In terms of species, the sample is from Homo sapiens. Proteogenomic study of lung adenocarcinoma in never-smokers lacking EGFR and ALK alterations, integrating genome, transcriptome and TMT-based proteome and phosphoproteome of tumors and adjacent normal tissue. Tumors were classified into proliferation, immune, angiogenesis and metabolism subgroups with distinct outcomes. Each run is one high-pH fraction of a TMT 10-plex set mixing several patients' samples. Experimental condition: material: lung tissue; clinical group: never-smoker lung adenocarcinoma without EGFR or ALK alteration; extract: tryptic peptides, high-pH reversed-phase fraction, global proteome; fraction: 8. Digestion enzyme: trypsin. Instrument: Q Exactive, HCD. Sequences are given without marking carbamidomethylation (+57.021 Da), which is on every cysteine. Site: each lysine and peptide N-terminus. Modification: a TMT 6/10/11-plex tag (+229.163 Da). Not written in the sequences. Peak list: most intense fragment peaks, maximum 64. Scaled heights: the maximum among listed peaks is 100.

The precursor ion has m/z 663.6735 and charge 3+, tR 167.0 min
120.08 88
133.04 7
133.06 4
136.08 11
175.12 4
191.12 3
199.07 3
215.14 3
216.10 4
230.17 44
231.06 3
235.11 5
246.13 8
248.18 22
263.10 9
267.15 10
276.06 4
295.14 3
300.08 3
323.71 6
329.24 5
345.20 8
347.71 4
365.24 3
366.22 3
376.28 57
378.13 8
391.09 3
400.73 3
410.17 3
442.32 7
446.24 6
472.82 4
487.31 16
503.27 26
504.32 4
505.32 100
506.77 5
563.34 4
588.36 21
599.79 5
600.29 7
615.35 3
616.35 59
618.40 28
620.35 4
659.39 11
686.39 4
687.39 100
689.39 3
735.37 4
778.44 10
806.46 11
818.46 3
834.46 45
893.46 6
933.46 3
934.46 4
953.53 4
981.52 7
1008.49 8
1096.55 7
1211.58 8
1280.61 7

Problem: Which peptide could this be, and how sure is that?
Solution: DTGLAFFDDCIEK 99%

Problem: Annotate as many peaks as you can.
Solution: 120.08 = imm(F); 133.04 = imm(C(cam)); 230.17 = whole tag; 231.06 = internal DD; 235.11 = internal FD-28; 263.10 = internal FD; 267.15 = internal FF-28; 276.06 = internal DC; 295.14 = internal FF; 345.20 = b1; 376.28 = y1; 378.13 = internal FDD; 391.09 = internal DDC; 410.17 = internal FFD; 446.24 = b2; 487.31 = y2-18; 503.27 = b3; 505.32 = y2; 588.36 = a4; 616.35 = b4; 618.40 = y3; 659.39 = a5; 687.39 = b5; 778.44 = y4; 806.46 = a6; 834.46 = b6; 893.46 = y5; 953.53 = a7; 981.52 = b7; 1008.49 = y6; 1096.55 = b8; 1211.58 = b9

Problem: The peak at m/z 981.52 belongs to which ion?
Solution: What appears at m/z 981.52 is b7, namely the first 7 residues (DTGLAFF), charge 1+.